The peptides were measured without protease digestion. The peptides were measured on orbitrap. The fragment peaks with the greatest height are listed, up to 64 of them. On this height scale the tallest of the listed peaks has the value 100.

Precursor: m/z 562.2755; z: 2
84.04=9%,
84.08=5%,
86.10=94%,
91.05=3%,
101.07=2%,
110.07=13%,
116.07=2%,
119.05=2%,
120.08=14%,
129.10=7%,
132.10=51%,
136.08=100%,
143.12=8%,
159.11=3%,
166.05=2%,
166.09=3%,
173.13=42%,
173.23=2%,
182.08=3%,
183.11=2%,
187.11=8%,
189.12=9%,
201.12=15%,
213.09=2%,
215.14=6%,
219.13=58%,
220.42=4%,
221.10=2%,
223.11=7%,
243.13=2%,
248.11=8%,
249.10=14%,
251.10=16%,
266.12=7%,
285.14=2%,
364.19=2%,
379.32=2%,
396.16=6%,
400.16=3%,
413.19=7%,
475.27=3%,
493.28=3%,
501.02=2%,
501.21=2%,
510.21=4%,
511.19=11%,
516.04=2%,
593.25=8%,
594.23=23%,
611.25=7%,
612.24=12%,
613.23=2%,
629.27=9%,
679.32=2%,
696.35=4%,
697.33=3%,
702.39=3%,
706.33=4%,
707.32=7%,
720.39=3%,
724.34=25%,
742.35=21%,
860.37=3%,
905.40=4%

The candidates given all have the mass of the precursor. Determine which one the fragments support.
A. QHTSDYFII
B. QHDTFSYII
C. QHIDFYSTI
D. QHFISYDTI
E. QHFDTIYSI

E, i.e. QHFDTIYSI. In terms of matched b and y ions, the counts are 2 for A, 3 for B, 2 for C, 3 for D and 7 for E.

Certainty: high
Labelled peaks: 136.08: immonium Y; 86.10: immonium L/I; 219.13: y_2; 132.10: y_1; 724.34: b_6-H2O; 742.35: b_6; 251.10: int YS; 201.12: y_2-H2O; 120.08: immonium F; 249.10: b_2-NH3; 110.07: immonium H; 612.24: b_5-NH3; 511.19: b_4-NH3; 84.04: immonium Q-NH3; 629.27: b_5; 248.11: b_2-H2O; 223.11: int YS-CO; 266.12: b_2; 611.25: b_5-H2O; 413.19: b_3; 396.16: b_3-NH3; 215.14: int TI; 905.40: b_7; 510.21: b_4-H2O; 400.16: int HFD; 364.19: y_3-H2O; 501.21: int HFDT; 101.07: a_1